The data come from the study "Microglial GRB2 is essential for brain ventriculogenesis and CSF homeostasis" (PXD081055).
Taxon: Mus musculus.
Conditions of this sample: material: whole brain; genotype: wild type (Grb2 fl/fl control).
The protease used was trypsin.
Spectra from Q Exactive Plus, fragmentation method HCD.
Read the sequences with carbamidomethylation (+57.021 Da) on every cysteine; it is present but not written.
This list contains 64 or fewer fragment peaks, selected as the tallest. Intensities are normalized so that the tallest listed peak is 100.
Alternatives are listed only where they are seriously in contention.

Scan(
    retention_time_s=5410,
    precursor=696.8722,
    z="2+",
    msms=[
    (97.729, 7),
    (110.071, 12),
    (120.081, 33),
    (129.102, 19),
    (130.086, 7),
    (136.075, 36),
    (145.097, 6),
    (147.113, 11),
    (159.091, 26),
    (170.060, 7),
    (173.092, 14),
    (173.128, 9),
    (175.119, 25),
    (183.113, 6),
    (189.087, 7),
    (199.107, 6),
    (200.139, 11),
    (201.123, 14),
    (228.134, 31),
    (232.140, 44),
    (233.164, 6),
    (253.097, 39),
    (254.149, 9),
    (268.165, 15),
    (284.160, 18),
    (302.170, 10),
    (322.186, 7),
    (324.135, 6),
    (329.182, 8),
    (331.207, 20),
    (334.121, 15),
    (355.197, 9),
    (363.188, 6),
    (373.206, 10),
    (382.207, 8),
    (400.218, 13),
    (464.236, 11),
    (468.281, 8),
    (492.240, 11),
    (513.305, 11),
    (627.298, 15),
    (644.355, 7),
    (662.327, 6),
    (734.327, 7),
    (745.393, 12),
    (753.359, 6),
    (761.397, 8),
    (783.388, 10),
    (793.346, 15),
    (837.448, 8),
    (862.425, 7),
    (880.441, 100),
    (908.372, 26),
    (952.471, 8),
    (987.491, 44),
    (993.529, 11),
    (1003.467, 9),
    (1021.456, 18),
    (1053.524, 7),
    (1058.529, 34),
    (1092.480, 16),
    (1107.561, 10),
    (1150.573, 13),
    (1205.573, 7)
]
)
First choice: ATLNLPGVYTSEK, probability 0.99
Modified residues: none
Molecular formula: C62H101N15O21
Precursor mass error: +0.1 ppm
Intensity explained: 34%
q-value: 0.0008
Protein match: Cytoplasmic phosphatidylinositol transfer protein 1 (Pitpnc1, Q8K4R4)
Species: Mus musculus
Precursor neutral mass: 1391.730 Da
Order taken from the database: A1-T2, G7-V8, S11-E12
Ion assignments: y8 = 880.441 | Imm-Y = 136.075 | y1-H2O = 129.102 | y5 = 627.298 | b3-H2O = 268.165 | b2 = 173.092 | b4 = 400.218 | y4 = 464.236 | y9 = 993.529 | y1 = 147.113 | b5 = 513.305 | y7 = 783.388 | y10 = 1107.561 | int(PGV) = 254.149 | int(TLN) = 329.182 | b4-H2O = 382.207 | y8-H2O = 862.425 | y1-NH3 = 130.086 | a2 = 145.097 | y3 = 363.188